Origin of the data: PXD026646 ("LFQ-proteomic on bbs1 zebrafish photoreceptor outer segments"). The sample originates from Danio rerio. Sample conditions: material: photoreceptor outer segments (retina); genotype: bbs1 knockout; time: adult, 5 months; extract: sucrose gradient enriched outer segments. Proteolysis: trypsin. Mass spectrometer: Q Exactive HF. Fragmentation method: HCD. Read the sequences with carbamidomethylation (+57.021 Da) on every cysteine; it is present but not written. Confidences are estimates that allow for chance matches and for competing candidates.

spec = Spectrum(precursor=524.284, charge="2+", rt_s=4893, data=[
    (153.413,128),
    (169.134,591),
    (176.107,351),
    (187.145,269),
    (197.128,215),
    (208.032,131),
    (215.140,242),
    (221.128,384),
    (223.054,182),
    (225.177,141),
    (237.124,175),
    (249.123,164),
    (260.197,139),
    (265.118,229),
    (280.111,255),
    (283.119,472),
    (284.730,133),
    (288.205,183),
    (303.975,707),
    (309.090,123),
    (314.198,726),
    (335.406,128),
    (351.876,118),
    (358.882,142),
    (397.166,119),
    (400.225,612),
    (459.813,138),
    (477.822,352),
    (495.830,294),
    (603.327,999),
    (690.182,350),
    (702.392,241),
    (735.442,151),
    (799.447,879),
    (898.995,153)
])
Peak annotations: a2 (221.128), b2 (249.123), y2 (288.205), y6^2 (400.225), y4 (603.327), y5 (702.392), y6 (799.447)
Call: FTPVWELR
Estimated confidence: 98%
Also possible: none in contention
Modified residues: none
Molecular formula: C51H74N12O12
Share of listed intensity explained: 33%
Bonds covered: 4 of 7
Observed mass: 1046.553 Da